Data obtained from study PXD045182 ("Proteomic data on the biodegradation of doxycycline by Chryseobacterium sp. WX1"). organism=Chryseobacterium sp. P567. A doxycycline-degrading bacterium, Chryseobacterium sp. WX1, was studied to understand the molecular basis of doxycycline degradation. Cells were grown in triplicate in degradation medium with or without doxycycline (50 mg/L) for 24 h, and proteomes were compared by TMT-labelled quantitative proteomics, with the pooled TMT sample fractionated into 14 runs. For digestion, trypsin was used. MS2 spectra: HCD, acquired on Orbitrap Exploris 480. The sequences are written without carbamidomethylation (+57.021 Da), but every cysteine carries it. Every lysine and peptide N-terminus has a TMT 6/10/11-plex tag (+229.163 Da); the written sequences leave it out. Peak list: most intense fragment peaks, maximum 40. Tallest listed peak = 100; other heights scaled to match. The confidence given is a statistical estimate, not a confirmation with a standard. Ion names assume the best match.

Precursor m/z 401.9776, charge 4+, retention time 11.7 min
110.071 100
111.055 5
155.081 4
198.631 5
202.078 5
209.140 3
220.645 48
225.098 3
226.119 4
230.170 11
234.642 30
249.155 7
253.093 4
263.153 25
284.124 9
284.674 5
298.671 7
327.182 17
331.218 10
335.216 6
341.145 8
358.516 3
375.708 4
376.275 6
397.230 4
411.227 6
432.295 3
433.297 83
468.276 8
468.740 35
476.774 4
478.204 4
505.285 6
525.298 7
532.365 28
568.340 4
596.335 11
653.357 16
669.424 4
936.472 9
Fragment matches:
  376.275 y1 +K
  433.297 y2 +G
  532.365 y3 +V
  669.424 y4 +H
  335.216 y4++
  476.774 y7++ +PAD
  505.285 y8++ +G
  331.218 b1 +T
  468.276 b2 +H
  234.642 b2++
  525.298 b3 +G
  263.153 b3++
  596.335 b4 +A
  298.671 b4++
  653.357 b5 +G
  327.182 b5++
  375.708 b6++ +P
  411.227 b7++ +A
  936.472 b8 +D
  468.740 b8++
  358.516 b9+++ +H
  568.340 a4
  155.081 internal GP
  225.098 internal DH-CO
  226.119 internal AGP
  253.093 internal DH
  284.124 internal PAD
  341.145 internal GPAD
  110.071 immonium H
  230.170 tag ion
Ranking:
1) THGAGPADHVGK (99%)
Mods: only the fixed ones; Error: -1.5 ppm; Share of listed intensity explained: 84%; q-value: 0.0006; Measured neutral mass: 1603.881 Da